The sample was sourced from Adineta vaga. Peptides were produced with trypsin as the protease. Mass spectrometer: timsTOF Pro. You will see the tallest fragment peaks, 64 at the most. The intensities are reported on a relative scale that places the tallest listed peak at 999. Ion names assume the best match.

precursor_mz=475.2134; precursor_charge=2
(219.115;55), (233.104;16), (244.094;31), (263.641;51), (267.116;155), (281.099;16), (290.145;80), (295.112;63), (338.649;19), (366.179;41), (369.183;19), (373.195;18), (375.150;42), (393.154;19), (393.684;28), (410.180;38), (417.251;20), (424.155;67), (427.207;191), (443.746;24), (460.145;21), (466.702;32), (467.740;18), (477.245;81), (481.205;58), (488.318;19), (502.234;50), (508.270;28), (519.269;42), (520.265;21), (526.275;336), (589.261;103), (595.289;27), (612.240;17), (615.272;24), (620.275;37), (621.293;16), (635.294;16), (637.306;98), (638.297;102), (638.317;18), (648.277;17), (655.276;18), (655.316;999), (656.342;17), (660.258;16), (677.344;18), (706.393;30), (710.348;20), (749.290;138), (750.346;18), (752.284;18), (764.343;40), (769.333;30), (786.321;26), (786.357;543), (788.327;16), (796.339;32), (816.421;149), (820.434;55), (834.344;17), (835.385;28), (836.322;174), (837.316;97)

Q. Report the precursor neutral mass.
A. Neutral mass: 948.412 Da; formula: (m/z − 1.00728) × 2.

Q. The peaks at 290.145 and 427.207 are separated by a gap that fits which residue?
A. A residue mass of 137.059, that of histidine (H), matches the observed gap of 137.062.

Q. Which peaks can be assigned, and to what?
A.
290.145: y2 +DR
427.207: y3 +H
526.275: y4 +V
263.641: y4²⁺
655.316: y5 +E
786.357: y6 +M
393.684: y6²⁺
295.112: b2 +YM
424.155: b3 +E
410.180: y3-NH3
508.270: y4-H2O
637.306: y5-H2O
638.297: y5-NH3
769.333: y6-NH3
267.116: a2
466.702: precursor-NH3²⁺
366.179: int(EVH)
481.205: int(EVHD)

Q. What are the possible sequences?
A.
  YMEVHDR, firm, 99%

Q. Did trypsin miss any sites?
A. None present.

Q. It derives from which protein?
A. Mitochondrial import inner membrane translocase subunit (EDS130_LOCUS29105, A0A816BTK0, Adineta ricciae), residues 61 to 67; it is shared, with other genes numbering 3.

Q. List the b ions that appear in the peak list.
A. b2 and b3.

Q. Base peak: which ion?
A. The peak at m/z 655.316 is y5: the last 5 residues (EVHDR), charge 1+.